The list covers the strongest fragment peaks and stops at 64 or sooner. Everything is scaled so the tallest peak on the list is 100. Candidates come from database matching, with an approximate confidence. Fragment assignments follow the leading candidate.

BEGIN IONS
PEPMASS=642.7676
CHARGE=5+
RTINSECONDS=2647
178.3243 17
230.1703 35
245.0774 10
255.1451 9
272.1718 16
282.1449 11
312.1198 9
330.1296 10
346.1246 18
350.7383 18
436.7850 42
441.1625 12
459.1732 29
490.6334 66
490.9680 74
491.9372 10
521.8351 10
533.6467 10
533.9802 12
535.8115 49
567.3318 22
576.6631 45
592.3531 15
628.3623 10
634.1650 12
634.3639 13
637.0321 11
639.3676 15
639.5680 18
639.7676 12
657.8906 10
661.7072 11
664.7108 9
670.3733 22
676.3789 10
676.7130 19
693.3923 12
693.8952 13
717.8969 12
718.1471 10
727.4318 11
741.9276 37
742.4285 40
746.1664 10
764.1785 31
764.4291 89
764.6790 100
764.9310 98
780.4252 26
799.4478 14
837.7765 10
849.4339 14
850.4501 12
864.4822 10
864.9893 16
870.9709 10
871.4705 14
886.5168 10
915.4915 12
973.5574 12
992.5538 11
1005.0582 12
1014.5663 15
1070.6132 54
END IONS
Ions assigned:
272.1718,y_2 +PR
350.7383,y_4^2 +AK[TMT6plex]
973.5574,y_7 +SGE
1070.6132,y_8 +P
535.8115,y_8^2
592.3531,y_9^2 +L
693.3923,y_11^2 +TT
741.9276,y_12^2 +P
870.9709,y_14^2 +EE
436.7850,b_4^2
521.8351,b_6^2 +AV
490.6334,b_10^3
533.6467,b_11^3 +E
864.4822,b_12^2 +E
576.6631,b_12^3
676.3789,b_15^3 +PTT
255.1451,y_2-NH3
634.3639,y_10-NH3^2
1005.0582,b_15-H2O^2
639.3676,precursor-NH3^5
799.4478,internal PSGEAK[TMT6plex]
230.1703,tag ion
490.9680,b_10^3 iso1
533.9802,b_11^3 iso1
639.5680,precursor-NH3^5 iso1
639.7676,precursor-NH3^5 iso2
676.7130,b_15^3 iso1
693.8952,y_11^2 iso1
742.4285,y_12^2 iso1
864.9893,b_12^2 iso1
871.4705,y_14^2 iso1
ID: [TMT6plex]-IK[TMT6plex]GDAVGRVDEEPTTLPSGEAK[TMT6plex]PR, probability 99%
Precursor error: -0.3 ppm
Backbone bonds with an ion: 11 of 23
Observed mass: 3208.802 Da

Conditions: The sample was prepared from Homo sapiens. The digesting enzyme was trypsin. Run on Orbitrap Fusion Lumos, fragmented with HCD.